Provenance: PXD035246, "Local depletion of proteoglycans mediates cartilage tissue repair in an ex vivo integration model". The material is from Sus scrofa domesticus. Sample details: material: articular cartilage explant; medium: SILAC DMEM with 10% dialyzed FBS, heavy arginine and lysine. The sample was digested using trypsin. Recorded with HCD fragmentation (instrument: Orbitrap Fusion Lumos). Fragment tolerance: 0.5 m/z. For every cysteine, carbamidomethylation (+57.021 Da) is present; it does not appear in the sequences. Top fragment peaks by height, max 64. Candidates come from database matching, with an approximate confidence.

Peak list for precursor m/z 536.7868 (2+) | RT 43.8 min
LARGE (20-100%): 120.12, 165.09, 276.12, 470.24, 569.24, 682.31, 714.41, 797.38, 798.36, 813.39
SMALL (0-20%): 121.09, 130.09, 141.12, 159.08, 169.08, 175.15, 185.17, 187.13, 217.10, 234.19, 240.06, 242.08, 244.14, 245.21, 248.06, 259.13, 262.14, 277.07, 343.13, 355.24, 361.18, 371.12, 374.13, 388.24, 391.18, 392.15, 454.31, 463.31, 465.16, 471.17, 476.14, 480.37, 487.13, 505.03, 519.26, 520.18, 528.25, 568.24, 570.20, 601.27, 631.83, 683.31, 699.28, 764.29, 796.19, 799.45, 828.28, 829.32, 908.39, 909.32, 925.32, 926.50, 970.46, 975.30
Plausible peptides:
* FQDLVDAVR(+10) (confidence 0.99)
Formula: C41[13C]6H75N9[15N]4O15; Calculated monoisotopic mass: 1071.5588 Da; Error: +0.2 ppm; Share of listed intensity explained: 48%; Order not fixed by the main ion series: A7-V8
Fragment assignments:
m/z 185.17: y_1
m/z 355.24: y_3
m/z 470.24: y_4
m/z 569.24: y_5
m/z 682.31: y_6
m/z 797.38: y_7
m/z 463.31: y_8^2
m/z 276.12: b_2
m/z 391.18: b_3
m/z 908.39: y_8-NH3
m/z 454.31: y_8-H2O^2
m/z 259.13: b_2-NH3
m/z 374.13: b_3-NH3
m/z 487.13: b_4-NH3
m/z 248.06: a_2
m/z 392.15: b_3 isotope
m/z 471.17: y_4 isotope
m/z 570.20: y_5 isotope
m/z 683.31: y_6 isotope
m/z 798.36: y_7 isotope
m/z 909.32: y_8-NH3 isotope